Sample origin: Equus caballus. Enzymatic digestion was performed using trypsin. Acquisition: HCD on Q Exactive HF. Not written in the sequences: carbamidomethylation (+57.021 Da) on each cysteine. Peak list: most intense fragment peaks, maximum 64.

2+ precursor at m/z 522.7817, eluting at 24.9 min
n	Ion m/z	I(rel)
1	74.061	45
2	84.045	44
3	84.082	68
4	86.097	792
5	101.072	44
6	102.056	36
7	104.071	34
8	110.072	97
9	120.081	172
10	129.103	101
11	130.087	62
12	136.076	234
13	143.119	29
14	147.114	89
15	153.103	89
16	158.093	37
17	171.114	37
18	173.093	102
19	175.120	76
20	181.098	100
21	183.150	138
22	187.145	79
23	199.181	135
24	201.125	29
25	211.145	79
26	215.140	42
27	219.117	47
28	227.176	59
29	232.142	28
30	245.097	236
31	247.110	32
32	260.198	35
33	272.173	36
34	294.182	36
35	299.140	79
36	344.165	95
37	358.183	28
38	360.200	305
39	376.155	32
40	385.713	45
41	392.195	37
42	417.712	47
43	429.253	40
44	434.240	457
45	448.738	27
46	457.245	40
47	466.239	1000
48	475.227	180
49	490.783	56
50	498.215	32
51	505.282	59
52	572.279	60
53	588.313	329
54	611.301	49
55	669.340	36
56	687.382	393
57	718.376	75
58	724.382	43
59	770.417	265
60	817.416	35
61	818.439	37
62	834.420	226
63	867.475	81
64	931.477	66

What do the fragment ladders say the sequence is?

Precursor neutral mass is 1043.549 Da (m/z 522.7817, charge state 2+).

y ladder, starting at 19.018 for water plus a proton, read from the C-terminus:
y1 175.120: +156.102 = R
y2 232.142: +57.022 = G
y3 360.200: +128.058 = Q
y4 475.227: +115.027 = D
y5 588.313: +113.086 = L/I
y6 687.382: +99.069 = V
y7 834.420: +147.038 = M(+15.99)
y8 931.477: +97.057 = P
From the final y ion to the full peptide (MH+): 113.08 = L/I

Reading from the N-terminal end, the b series starts at a proton (1.007):
b2 211.145: +210.138 = a gap that fits L/I + P (order open)
b3 358.183: +147.038 = M(+15.99)
b4 457.245: +99.062 = V

Answer: the peptide is LPM[Oxidation]VLDQGR, with calculated mass 1043.543 Da. These steps cannot tell L from I.

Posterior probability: 99%
Peak labels:
84.045	Q-NH3 immonium
86.097	L/I immonium
101.072	Q immonium
158.093	y1-NH3
175.120	y1
183.150	a2
211.145	b2
219.117	int M[Oxidation]V-CO
232.142	y2
245.097	int PM[Oxidation]
247.110	int M[Oxidation]V
294.182	b3-CH4SO
344.165	int PM[Oxidation]V
358.183	b3
360.200	y3
385.713	y7-CH4SO 2+
417.712	y7 2+
429.253	a4
434.240	y8-CH4SO 2+
457.245	b4
466.239	y8 2+
475.227	y4
490.783	precursor-CH4SO 2+
572.279	int PM[Oxidation]VLD
588.313	y5
687.382	y6
770.417	y7-CH4SO
834.420	y7
867.475	y8-CH4SO
931.477	y8